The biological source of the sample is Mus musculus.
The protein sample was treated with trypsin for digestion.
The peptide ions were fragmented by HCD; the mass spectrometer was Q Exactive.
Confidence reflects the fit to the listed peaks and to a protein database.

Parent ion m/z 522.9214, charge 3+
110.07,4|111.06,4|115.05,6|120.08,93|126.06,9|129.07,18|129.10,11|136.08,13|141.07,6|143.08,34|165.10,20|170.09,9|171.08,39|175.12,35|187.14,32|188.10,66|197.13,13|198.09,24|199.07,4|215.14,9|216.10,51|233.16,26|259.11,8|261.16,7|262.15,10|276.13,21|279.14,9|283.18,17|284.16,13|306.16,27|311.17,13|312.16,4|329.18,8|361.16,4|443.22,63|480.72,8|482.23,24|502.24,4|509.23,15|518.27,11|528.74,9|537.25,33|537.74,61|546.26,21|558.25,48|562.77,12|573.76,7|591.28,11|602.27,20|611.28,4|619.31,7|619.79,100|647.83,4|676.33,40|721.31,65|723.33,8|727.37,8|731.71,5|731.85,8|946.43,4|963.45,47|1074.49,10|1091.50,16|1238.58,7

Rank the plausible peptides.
{"NTLFQK(+114.04)YDHMR": 0.99}

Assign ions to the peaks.
m/z 175.12: y1
m/z 306.16: y2
m/z 443.22: y3
m/z 558.25: y4
m/z 721.31: y5
m/z 361.16: y5²⁺
m/z 963.45: y6
m/z 482.23: y6²⁺
m/z 1091.50: y7
m/z 546.26: y7²⁺
m/z 1238.58: y8
m/z 619.79: y8²⁺
m/z 676.33: y9²⁺
m/z 216.10: b2
m/z 329.18: b3
m/z 562.77: b8²⁺
m/z 1074.49: y7-NH3
m/z 537.25: y7-H2O²⁺
m/z 537.74: y7-NH3²⁺
m/z 198.09: b2-H2O
m/z 199.07: b2-NH3
m/z 311.17: b3-H2O
m/z 312.16: b3-NH3
m/z 188.10: a2
m/z 187.14: internal-TL-CO
m/z 197.13: internal-TL-H2O
m/z 215.14: internal-TL
m/z 233.16: internal-LF-CO
m/z 261.16: internal-LF
m/z 276.13: internal-FQ
m/z 518.27: internal-FQK(+114.04)
m/z 110.07: imm. H
m/z 120.08: imm. F
m/z 136.08: imm. Y

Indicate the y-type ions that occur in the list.
y1, y2, y3, y4, y5, y6, y7, y8 and y9.

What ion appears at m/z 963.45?
What appears at m/z 963.45 is y6, namely the last 6 residues (KYDHMR), charge 1+.